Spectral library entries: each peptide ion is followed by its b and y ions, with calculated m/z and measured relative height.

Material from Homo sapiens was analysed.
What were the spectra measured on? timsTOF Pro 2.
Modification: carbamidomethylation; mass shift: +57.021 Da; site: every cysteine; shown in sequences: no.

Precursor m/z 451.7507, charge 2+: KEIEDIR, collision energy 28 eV
288.203 88 y2
371.229 14 b3
403.230 79 y3
500.271 50 b4
532.273 100 y4
615.298 34 b5
645.357 79 y5
774.399 57 y6

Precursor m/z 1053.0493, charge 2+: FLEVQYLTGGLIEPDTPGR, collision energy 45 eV
329.193 41 y3
390.202 85 b3
489.271 87 b4
617.329 45 b5
642.321 100 y6
771.363 68 y7
780.393 44 b6
884.447 58 y8
893.477 52 b7
994.524 45 b8
997.531 33 y9
1054.553 53 y10
1108.567 62 b10
1111.574 29 y11
1212.622 19 y12
1221.651 28 b11
1325.706 40 y13
1334.735 21 b12
1463.778 25 b13
1488.769 37 y14
1616.828 32 y15

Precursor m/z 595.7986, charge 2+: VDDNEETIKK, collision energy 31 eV
275.208 66 y2
388.292 51 y3
573.215 100 b5
618.382 24 y5
747.425 57 y6
861.468 35 y7
916.389 22 b8
976.495 45 y8
1044.484 37 b9
1091.521 45 y9

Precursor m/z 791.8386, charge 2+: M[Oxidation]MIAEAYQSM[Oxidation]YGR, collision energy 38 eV
279.083 48 b2
392.167 98 b3
395.204 59 y3
463.204 66 b4
542.239 14 y4
592.247 47 b5
629.271 100 y5
663.284 73 b6
757.330 68 y6
826.347 50 b7
920.393 44 y7
991.430 90 y8
1120.473 50 y9
1188.473 53 b10
1191.510 40 y10
1304.594 26 y11

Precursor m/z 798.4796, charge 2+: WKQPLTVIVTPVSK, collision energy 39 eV
430.266 49 y4
443.240 83 b3
743.466 100 y7
943.582 69 y9
1153.719 58 y11
1281.778 43 y12
1362.814 30 b12

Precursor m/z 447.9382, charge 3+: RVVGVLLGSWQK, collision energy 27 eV
275.171 53 y2
359.698 44 y6++
412.267 38 b4
461.251 65 y3
511.335 44 b5
548.283 15 y4
605.304 100 y5
624.419 87 b6
718.388 28 y6
737.503 56 b7
831.472 26 y7
1067.636 21 b10